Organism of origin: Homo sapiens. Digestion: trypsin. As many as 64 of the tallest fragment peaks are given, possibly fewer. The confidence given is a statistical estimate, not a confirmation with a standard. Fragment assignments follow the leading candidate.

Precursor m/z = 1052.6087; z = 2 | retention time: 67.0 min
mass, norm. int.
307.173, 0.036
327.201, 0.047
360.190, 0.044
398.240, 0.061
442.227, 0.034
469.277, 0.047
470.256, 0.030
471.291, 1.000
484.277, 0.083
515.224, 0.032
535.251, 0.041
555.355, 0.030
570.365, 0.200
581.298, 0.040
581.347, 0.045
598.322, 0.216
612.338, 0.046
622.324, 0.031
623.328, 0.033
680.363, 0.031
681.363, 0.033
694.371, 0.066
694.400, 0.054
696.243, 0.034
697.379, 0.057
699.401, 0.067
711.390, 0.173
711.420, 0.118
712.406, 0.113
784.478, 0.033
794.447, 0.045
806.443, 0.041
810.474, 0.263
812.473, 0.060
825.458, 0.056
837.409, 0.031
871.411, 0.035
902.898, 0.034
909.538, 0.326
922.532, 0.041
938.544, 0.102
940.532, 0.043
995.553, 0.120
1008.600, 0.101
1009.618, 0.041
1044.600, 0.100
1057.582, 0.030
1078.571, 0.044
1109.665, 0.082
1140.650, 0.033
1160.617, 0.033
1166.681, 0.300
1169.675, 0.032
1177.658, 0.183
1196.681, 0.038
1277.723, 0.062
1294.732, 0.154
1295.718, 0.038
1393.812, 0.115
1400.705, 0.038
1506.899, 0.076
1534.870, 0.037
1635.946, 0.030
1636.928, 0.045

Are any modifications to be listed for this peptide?
None.

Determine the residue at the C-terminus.
K (lysine).

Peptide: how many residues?
Residue count: 20.

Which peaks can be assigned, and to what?
y4 at 471.291 | y5 at 570.365 | y6 at 699.401 | y7 at 812.473 | y8 at 909.538 | y9 at 1008.600 | y10 at 1109.665 | y11 at 1166.681 | y12 at 1294.732 | y13 at 1393.812 | y14 at 1506.899 | y15 at 1635.946 | b3 at 327.201 | b4 at 398.240 | b5 at 469.277 | b6 at 598.322 | b7 at 711.390 | b8 at 810.474 | b9 at 938.544 | b10 at 995.553 | b15 at 1534.870 | y12-NH3 at 1277.723 | b6-NH3 at 581.298 | b7-NH3 at 694.371 | b11-H2O at 1078.571 | b12-H2O at 1177.658

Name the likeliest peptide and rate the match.
- LNVAAELVQGTVPLEVPQVK (0.99)

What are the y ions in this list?
y4, y5, y6, y7, y8, y9, y10, y11, y12, y13, y14 and y15.